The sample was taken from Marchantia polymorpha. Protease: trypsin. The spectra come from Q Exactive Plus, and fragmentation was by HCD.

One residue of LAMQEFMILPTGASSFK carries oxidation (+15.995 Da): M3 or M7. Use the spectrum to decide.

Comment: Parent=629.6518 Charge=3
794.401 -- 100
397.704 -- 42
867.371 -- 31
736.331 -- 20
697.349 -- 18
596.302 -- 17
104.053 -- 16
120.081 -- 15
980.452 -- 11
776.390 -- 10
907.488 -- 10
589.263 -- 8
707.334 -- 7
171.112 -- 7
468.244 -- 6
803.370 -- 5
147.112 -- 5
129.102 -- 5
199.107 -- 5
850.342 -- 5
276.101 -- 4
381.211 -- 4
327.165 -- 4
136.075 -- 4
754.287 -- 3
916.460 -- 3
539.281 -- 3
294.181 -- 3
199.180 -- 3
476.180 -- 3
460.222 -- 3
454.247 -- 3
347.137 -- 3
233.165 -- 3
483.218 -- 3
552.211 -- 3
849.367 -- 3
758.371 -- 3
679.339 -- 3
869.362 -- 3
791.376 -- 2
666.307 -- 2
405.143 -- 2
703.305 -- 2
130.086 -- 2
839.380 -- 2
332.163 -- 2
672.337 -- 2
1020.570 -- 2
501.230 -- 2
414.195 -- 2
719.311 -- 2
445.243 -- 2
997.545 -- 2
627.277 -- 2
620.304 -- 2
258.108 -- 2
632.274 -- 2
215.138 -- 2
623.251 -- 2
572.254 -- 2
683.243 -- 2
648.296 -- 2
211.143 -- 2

M3 is the modified position, so the peptide reads LAM[+15.9949]QEFMILPTGASSFK. On the basis of b4+ at 460.222, b5+ at 589.263 and b6+ at 736.331, the site that fits is M3, not M7.

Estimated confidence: 99%
Ions assigned: {"M immonium": 104.053, "F immonium": 120.081, "y1-H2O+": 129.102, "y1-NH3+": 130.086, "y1+": 147.112, "int(PT-CO)": 171.112, "int(PT)": 199.107, "int(LP)": 211.143, "int(QE)": 258.108, "int(M[+15.9949]Q)": 276.101, "y2+": 294.181, "int(PTGA)": 327.165, "b3+": 332.163, "int(AM[+15.9949]Q)": 347.137, "y3+": 381.211, "y8++": 397.704, "int(M[+15.9949]QE)": 405.143, "int(PTGAS)": 414.195, "y9-H2O++": 445.243, "y9++": 454.247, "b4+": 460.222, "y4+": 468.244, "int(AM[+15.9949]QE)": 476.180, "int(PTGASS)": 501.230, "y5+": 539.281, "int(M[+15.9949]QEF)": 552.211, "b5+": 589.263, "y6+": 596.302, "b6-CH4SO+": 672.337, "y7-H2O+": 679.339, "y7+": 697.349, "b6-NH3+": 719.311, "b6+": 736.331, "y8-H2O+": 776.390, "y8+": 794.401, "b7-CH4SO+": 803.370, "a7+": 839.380, "b7-H2O+": 849.367, "b7-NH3+": 850.342, "b7+": 867.371, "y9+": 907.488, "b8-CH4SO+": 916.460, "b8+": 980.452, "y10+": 1020.570}